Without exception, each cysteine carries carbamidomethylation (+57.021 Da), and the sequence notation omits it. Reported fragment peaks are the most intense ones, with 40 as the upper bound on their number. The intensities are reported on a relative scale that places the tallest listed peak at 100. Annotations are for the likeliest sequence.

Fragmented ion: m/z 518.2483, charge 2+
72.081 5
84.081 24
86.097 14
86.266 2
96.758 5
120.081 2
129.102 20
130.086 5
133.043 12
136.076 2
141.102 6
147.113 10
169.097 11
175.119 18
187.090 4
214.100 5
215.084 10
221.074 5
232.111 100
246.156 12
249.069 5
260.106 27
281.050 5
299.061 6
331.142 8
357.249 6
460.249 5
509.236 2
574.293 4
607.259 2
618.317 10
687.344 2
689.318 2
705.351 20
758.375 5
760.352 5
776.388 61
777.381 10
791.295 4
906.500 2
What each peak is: 232.111 a2, 776.388 y8, 260.106 b2, 705.351 y7, 175.119 y1, 86.097 imm. L/I, 133.043 a1, 618.317 y6, 331.142 b3, 72.081 imm. V, 460.249 y4, 758.375 y8-H2O, 509.236 parent-H2O²⁺, 687.344 y7-H2O
Candidate peptides:
1) CVASGTGLDR - 99%
Mods: only the fixed ones | Elemental formula: C40H70N14O16S | Error: +0.5 ppm | Intensity explained: 62% | Stretches of unproven order: C1-V2, G5-T6, G7-D9

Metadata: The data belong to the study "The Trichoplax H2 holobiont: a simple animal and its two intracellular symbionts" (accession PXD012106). The sample was prepared from Trichoplax sp. H2. Sample details: material: whole animals. The sample was digested using trypsin. Spectra were recorded on Q Exactive using HCD fragmentation.